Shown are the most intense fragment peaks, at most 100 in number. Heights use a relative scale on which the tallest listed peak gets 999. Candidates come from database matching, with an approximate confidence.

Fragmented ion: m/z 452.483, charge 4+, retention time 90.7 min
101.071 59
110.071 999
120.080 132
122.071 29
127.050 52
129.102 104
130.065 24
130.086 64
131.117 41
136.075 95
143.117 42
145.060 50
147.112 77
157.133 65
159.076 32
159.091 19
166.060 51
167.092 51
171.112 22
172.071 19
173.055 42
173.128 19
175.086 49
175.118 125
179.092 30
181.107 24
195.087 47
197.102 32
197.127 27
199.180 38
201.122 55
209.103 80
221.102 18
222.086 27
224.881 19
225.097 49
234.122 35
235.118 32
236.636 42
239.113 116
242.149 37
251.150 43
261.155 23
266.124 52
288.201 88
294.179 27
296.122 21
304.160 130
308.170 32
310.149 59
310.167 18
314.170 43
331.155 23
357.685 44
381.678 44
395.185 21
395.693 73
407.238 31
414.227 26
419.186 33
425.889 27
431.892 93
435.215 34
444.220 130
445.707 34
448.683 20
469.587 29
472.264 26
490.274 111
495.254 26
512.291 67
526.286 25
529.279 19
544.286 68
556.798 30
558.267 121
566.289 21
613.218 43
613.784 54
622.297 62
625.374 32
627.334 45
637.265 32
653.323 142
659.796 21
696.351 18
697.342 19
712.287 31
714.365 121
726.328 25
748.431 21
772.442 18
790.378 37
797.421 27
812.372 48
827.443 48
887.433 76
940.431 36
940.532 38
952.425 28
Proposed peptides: {"DGDLLHAVVPHSASNFK": 0.99}
PTMs: none
Cleavages seen: 10 of 16
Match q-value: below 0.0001
Precursor neutral mass: 1805.903 Da
Labelled peaks: y1 = 147.11, y2 = 294.18, y4 = 495.25, y5 = 566.29, y6 = 653.32, y7 = 790.38, y7^2 = 395.69, y8 = 887.43, y8^2 = 444.22, y12^3 = 431.89, y13^3 = 469.59, b2 = 173.06, y1-18 = 129.10, y1-17 = 130.09, y8-18^2 = 435.22, a2 = 145.06, HAV internal = 308.17, HAVV internal = 407.24, H immonium = 110.07, F immonium = 120.08

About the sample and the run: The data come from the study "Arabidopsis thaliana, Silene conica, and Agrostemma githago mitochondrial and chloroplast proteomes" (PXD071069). Proteolysis was carried out with trypsin. Tandem mass spectra were obtained on Q Exactive HF by means of HCD fragmentation.